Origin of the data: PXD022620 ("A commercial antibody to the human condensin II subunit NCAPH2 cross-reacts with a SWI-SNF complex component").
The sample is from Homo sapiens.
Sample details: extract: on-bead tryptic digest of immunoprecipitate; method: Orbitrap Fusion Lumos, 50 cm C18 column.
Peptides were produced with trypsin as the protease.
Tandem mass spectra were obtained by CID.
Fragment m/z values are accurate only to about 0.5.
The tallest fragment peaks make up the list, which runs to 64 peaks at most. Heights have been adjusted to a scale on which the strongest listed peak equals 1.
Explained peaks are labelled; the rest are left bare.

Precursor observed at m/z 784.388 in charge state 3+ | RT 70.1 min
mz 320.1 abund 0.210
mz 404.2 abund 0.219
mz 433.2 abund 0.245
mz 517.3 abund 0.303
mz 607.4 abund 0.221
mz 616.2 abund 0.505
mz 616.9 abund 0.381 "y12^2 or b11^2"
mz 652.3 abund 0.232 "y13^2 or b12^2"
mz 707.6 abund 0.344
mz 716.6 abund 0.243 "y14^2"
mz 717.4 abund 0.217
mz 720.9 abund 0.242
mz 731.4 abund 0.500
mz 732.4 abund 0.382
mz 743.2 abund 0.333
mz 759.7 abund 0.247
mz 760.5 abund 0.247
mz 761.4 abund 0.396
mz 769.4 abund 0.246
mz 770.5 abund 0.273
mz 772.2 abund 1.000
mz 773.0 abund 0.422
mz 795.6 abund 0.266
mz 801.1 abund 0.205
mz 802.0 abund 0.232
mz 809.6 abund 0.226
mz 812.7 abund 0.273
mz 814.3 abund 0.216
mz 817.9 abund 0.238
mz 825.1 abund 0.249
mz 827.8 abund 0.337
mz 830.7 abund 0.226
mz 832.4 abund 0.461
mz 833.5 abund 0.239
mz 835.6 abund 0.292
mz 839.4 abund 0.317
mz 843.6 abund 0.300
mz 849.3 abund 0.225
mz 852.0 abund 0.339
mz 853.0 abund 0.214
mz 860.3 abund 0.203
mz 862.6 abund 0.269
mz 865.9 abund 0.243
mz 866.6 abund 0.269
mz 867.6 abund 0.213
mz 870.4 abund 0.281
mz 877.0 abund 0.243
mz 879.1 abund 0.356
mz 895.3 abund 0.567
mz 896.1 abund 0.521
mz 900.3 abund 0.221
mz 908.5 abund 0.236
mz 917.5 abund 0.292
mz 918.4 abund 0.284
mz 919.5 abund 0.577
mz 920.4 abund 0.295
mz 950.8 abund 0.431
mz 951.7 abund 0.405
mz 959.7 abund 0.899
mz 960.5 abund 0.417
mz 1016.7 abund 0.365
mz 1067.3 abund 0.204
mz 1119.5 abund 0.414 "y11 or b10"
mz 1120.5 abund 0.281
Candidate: YVDINVTDQAIAGLNGM[Oxidation]QLGDK
Confidence in the match: 0.30
Neutral mass: 2350.142 Da